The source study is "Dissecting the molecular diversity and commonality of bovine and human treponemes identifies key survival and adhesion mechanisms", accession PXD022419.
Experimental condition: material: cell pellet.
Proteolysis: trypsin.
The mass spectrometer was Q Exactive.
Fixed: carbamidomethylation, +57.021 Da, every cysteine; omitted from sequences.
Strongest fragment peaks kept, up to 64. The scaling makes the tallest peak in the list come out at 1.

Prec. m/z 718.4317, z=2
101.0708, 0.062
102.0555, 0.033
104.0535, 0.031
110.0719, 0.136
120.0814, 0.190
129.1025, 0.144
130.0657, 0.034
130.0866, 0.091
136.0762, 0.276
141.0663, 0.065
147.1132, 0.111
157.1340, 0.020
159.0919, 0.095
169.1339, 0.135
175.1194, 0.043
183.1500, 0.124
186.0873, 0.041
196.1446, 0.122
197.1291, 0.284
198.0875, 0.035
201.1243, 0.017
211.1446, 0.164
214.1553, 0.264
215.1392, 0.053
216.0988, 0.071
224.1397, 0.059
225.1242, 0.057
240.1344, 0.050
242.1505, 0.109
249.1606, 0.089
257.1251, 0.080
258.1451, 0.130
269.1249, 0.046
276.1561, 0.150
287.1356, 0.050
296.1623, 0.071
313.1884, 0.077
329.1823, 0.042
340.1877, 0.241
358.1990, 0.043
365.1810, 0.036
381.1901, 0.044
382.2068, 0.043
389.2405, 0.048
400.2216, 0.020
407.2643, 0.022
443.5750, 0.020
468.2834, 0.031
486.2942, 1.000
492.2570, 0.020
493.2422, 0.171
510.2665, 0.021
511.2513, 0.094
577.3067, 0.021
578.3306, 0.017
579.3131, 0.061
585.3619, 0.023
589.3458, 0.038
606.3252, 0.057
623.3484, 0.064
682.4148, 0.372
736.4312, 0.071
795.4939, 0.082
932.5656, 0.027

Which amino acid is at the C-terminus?
Lysine (K).

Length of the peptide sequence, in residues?
13 residues in total.

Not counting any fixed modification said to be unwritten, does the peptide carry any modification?
No modification to report.

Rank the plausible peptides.
* QLANTLIPVPLEK | firm

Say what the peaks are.
y4	486.2942
y6	682.4148
internal PV	197.1291
a2	214.1553
internal PLE	340.1877
internal IP	211.1446
y2	276.1561
y1-H2O	129.1025
internal PV-CO	169.1339
y2-H2O	258.1451
internal IP-CO	183.1500
y1	147.1132
b2	242.1505
b5-NH3	511.2513
y1-NH3	130.0866
y7	795.4939
b3	313.1884
b3-NH3	296.1623
b7-H2O	736.4312
internal NT	216.0988
b6-H2O	623.3484
a1	101.0708
b2-H2O	224.1397
b2-NH3	225.1242
internal TL	215.1392
internal ANT	287.1356
y3	389.2405
internal ANT-H2O	269.1249
internal NTL	329.1823
internal AN	186.0873
y11-NH3^2	589.3458
internal NT-H2O	198.0875
immonium E	102.0555
y4-H2O	468.2834
b9-H2O	932.5656
y5	585.3619
internal IPVP	407.2643
b5-H2O	510.2665
internal LANT	400.2216

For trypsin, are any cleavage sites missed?
No missed sites.

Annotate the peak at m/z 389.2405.
The annotation at m/z 389.2405 is y3, which stands for the last 3 residues (LEK), charge 1+.

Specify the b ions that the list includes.
b2 and b3.

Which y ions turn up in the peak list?
y1, y2, y3, y4, y5, y6 and y7.